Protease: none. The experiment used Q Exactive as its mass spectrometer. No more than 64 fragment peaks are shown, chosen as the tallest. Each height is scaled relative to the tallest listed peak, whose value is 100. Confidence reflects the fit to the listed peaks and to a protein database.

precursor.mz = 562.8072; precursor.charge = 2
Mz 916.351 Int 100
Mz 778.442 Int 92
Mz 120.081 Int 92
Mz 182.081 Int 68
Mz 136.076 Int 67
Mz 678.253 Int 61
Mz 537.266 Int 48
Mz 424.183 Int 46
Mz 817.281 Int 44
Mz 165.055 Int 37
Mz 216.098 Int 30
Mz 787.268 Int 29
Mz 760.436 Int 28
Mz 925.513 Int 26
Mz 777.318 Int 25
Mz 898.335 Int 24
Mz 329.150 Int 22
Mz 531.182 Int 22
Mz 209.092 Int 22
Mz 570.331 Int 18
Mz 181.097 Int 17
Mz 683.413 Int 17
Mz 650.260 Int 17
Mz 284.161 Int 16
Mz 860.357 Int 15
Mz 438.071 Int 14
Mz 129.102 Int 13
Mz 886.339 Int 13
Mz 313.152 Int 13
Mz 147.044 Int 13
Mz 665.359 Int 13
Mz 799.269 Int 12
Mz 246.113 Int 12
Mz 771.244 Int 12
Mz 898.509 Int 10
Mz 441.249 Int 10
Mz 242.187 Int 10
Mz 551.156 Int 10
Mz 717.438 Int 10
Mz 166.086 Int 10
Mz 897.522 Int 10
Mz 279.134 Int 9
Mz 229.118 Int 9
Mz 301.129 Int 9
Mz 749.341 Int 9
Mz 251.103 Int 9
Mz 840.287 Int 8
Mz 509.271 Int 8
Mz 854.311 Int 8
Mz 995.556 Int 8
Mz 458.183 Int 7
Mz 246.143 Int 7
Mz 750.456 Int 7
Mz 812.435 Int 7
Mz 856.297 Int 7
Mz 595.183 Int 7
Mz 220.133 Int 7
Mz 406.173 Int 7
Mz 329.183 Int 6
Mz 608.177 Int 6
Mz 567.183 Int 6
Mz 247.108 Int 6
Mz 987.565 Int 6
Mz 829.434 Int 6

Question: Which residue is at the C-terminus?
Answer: That is tyrosine (Y).

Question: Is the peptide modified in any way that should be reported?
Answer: The answer is no.

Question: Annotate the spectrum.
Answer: {"y1": 182.081, "y2": 329.150, "y4": 570.331, "y5": 683.413, "y7": 898.509, "y8": 995.556, "b2-H2O": 209.092, "b4-H2O": 424.183, "b5-H2O": 537.266, "b6-H2O": 665.359, "b7-H2O": 778.442, "b8-H2O": 925.513, "SQ internal": 216.098, "LK internal": 242.187, "PSQ internal": 313.152, "SQL internal": 329.183, "Imm-F": 120.081, "Imm-Y": 136.076}

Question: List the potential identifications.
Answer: EPSQLKLFY [confident]

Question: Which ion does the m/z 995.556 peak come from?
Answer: m/z: 995.556 | Ion: y8 | Description: the last 8 residues (PSQLKLFY), charge 1+

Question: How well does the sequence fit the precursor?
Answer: Computed m/z 562.8030, giving +7.5 ppm error.

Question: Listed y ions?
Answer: y1, y2, y4, y5, y7 and y8.